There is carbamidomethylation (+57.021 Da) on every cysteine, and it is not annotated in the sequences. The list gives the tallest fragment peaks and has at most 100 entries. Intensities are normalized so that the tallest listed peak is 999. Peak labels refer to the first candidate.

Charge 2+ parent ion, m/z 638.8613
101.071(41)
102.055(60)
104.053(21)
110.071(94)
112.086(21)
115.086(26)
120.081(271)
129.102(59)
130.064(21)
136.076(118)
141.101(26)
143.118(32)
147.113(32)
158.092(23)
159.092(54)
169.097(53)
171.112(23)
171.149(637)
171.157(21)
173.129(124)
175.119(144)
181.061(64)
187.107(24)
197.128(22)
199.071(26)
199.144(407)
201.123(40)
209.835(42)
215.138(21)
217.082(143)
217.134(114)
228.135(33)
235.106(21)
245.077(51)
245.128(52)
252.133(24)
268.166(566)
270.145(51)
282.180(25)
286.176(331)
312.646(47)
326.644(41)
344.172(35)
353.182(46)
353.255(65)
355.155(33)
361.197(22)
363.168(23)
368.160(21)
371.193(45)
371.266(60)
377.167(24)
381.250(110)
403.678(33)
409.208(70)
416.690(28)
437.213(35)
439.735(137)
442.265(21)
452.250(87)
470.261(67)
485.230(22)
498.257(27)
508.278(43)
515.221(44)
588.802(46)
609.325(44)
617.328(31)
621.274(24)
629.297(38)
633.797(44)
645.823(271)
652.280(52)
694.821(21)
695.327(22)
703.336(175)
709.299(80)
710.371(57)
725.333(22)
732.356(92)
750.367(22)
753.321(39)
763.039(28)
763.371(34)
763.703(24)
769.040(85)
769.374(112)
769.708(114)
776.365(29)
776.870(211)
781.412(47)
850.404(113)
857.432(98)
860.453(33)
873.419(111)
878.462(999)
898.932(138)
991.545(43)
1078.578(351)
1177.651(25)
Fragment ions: y8 = 878.462; a2 = 171.149; b3-H2O = 268.166; b2 = 199.144; y10 = 1078.578; b3 = 286.176; F immonium = 120.081; y8^2 = 439.735; int SI-CO = 173.129; b4-H2O = 381.250; y3 = 409.208; int PATTV = 470.261; y1-H2O = 129.102; y6 = 710.371; int PA = 169.097; int PAT = 270.145; y7 = 781.412; int PATT = 371.193; y5 = 609.325; y9 = 991.545; y4 = 508.278; int SI = 201.123; y8-H2O = 860.453; y1 = 147.113; int PATTVF = 617.328; int PA-CO = 141.101; y11 = 1177.651; int IPA = 282.180; int VS = 187.107; int PAT-H2O = 252.133
Top candidate: VVSIPATTVFDK
Conf.: confident
Modifications: none; Calculated monoisotopic mass: 1275.7075 Da; Precursor mass error: +0.5 ppm; Bond coverage: 10 of 11; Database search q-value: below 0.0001; Protein: Transketolase (tktA, Q0K6Z9); Protein's organism: Cupriavidus necator; Residues the ladder does not order: F10-D11
Probably co-isolated: GGLDFM[Oxidation]KDDENINSQPFMHWR, 4+, precursor 639.04. Ions: y1 = 175.119; b3 = 228.135; y2 = 361.197; y3 = 498.257; y4 = 629.297; y5 = 776.365; y6 = 873.419

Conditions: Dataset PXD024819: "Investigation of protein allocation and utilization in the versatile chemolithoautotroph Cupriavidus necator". The sample was obtained from Cupriavidus necator H16. Sample details: strain: H16 (DSM 428); genome: GCA_000009285.2; material: whole cells; setting: chemostat steady state; medium: minimal medium, ammonium limitation (fructose carbon source); dilution rate: 0.20 per hour. Digest: trypsin. Mass spectrometer Q Exactive HF, fragmentation HCD.